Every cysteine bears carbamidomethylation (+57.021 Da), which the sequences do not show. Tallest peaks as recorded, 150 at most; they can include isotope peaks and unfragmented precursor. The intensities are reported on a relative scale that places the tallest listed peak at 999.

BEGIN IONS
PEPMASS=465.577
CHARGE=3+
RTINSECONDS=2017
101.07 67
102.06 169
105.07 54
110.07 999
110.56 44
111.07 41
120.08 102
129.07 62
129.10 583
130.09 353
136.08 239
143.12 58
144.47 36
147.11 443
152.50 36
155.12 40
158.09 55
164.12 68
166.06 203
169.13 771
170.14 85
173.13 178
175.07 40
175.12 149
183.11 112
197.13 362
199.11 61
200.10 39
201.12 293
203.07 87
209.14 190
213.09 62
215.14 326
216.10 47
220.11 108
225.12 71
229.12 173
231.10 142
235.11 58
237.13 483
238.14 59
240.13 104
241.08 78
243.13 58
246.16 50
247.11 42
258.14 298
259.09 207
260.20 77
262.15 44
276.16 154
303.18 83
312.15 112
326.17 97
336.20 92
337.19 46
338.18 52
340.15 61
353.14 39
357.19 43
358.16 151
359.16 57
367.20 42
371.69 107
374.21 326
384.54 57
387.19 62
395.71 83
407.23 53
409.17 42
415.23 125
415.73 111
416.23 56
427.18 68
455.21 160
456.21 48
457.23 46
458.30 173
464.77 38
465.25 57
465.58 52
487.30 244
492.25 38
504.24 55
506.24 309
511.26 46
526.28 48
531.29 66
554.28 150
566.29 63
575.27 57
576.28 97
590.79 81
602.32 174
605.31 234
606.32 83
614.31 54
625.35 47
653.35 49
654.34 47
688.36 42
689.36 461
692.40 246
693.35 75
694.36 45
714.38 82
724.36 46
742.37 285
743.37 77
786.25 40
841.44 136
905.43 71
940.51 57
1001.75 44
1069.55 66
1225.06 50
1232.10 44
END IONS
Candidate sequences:
- PVEEVVHVTEEK [confident, 99%]
Calculated monoisotopic mass: 1393.7089 Da | Explained intensity: 47% | Bonds covered: 9 of 11 | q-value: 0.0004 | Protein match: Staphylococcal nuclease domain-containing protein (SND1, A0A671Z3A8) | Position in protein: 666-677 | Organism: Sparus aurata | Residues whose order the peaks leave open: P1-V2, T9-E10
Annotated peaks:
102.06: immonium E
110.07: immonium H
111.07: immonium H isotope
129.10: y1-H2O
130.09: y1-NH3
147.11: y1
169.13: a2
170.14: a2 isotope
197.13: b2
258.14: y2-H2O
276.16: y2
326.17: b3
336.20: VVH internal
338.18: HVT internal
340.15: VEE-H2O internal
357.19: y9+++
358.16: VEE internal
359.16: VEE internal isotope
371.69: y6++
387.19: y3-H2O
395.71: b7++
455.21: b4
456.21: b4 isotope
457.23: VEEV internal
465.25: EVVH internal
465.58: prec+++
506.24: y4
526.28: a5
554.28: b5
590.79: y10-H2O++
605.31: y5
606.32: y5 isotope
625.35: a6
653.35: b6
724.36: y6-H2O
742.37: y6
743.37: y6 isotope
841.44: y7
940.51: y8
1069.55: y9

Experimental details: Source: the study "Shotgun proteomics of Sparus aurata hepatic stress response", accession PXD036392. The sample comes from Sparus aurata. Peptides were produced with trypsin as the protease. Instrument of acquisition: Q Exactive.